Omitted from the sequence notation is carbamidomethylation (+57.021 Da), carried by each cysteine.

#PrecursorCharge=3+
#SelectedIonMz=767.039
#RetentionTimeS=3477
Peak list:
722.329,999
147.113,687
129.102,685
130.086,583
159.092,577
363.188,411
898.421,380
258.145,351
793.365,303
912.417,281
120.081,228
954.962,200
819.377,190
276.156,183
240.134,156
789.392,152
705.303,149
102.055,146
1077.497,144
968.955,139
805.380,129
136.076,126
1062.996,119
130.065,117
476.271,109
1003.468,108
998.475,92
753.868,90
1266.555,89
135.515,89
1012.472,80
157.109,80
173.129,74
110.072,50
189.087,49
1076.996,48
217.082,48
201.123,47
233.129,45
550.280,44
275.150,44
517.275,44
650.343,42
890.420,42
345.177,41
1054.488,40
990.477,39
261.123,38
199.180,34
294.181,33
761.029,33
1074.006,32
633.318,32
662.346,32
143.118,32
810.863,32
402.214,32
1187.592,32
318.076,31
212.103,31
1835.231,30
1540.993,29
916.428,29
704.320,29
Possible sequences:
#1 RYVMGDAPNFDRSQWLSEK, 0.99
Monoisotopic mass: 2298.0852 Da
Intensity explained: 79%
Source protein: Glutathione S-transferase Mu 3 (Gstm3, P19639)
Protein positions: 32-50
Protein's organism: Mus musculus
Order not shown by the fragments: R1-M4, G5-D6, N9-D11, R12-Q14
Interpreted peaks: y1 147.113, y2 276.156, y3 363.188, y4 476.271, y5 662.346, y8 2+ 517.275, y12 2+ 753.868, y13 2+ 789.392, b4 550.280, b6 722.329, b7 793.365, b8 890.420, b11 1266.555, b14 2+ 819.377, b15 2+ 912.417, b16 2+ 968.955, b17 2+ 1012.472, b18 2+ 1076.996, y1-H2O 129.102, y1-NH3 130.086, y2-H2O 258.145, y3-H2O 345.177, y18-H2O 2+ 1062.996, b3-NH3 402.214, b6-H2O 704.320, b6-NH3 705.303, b14-NH3 2+ 810.863, b17-H2O 2+ 1003.468, precursor-H2O 3+ 761.029, LS-CO internal 173.129, SE-CO internal 189.087, LS internal 201.123, PN internal 212.103, SE internal 217.082, imm. E 102.055, imm. F 120.081, imm. Y 136.076, imm. W 159.092

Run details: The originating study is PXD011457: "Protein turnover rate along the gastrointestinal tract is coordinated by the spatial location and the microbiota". The sample was prepared from Mus musculus. The sample: fraction: SAX fraction pH 3. Digestion protease: trypsin. Acquired with HCD fragmentation.